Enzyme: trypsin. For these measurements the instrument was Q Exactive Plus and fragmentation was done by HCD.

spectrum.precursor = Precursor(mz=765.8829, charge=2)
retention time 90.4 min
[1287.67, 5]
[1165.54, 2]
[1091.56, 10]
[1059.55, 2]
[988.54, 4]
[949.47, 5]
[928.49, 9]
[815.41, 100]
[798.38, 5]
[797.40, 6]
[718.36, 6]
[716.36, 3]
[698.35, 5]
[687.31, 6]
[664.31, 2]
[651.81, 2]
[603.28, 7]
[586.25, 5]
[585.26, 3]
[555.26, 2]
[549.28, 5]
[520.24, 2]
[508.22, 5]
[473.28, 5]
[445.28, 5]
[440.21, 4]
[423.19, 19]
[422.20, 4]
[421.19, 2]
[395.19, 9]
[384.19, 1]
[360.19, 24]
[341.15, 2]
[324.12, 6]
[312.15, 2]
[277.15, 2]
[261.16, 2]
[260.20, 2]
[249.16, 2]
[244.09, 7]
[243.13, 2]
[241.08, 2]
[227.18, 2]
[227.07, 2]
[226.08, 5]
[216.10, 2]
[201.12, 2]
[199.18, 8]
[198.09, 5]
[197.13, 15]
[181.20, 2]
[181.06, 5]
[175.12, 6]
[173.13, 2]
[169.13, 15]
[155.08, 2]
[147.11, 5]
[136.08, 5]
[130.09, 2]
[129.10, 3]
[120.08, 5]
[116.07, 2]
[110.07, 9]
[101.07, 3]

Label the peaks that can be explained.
[(147.11, "y1 +K"), (261.16, "y2 +N"), (421.19, "y3 +C[+57.0215]"), (508.22, "y4 +S"), (718.36, "y6 +PI"), (815.41, "y7 +P"), (928.49, "y8 +I"), (1091.56, "y9 +Y"), (1287.67, "y11 +PV"), (244.09, "b2 +QD"), (341.15, "b3 +P"), (440.21, "b4 +V"), (603.28, "b5 +Y"), (716.36, "b6 +I"), (129.10, "y1-18"), (130.09, "y1-17"), (797.40, "y7-18"), (798.38, "y7-17"), (226.08, "b2-18"), (227.07, "b2-17"), (324.12, "b3-17"), (422.20, "b4-18"), (423.19, "b4-17"), (585.26, "b5-18"), (586.25, "b5-17"), (698.35, "b6-18"), (101.07, "a1"), (216.10, "a2"), (169.13, "PV-28 internal"), (173.13, "IS-28 internal"), (197.13, "PV internal"), (201.12, "IS internal"), (249.16, "YI-28 internal"), (277.15, "YI internal"), (312.15, "DPV internal"), (360.19, "PVY internal"), (473.28, "PVYI internal"), (555.26, "PPISC[+57.0215] internal"), (136.08, "imm Y")]

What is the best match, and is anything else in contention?
- QDPVYIPPISC[+57.0215]NK	confident

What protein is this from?
Plakophilin-1 (PKP1, Q13835), residues 210 to 222.

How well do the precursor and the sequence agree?
Compared with the calculated m/z (765.8847), the error amounts to -2.3 ppm.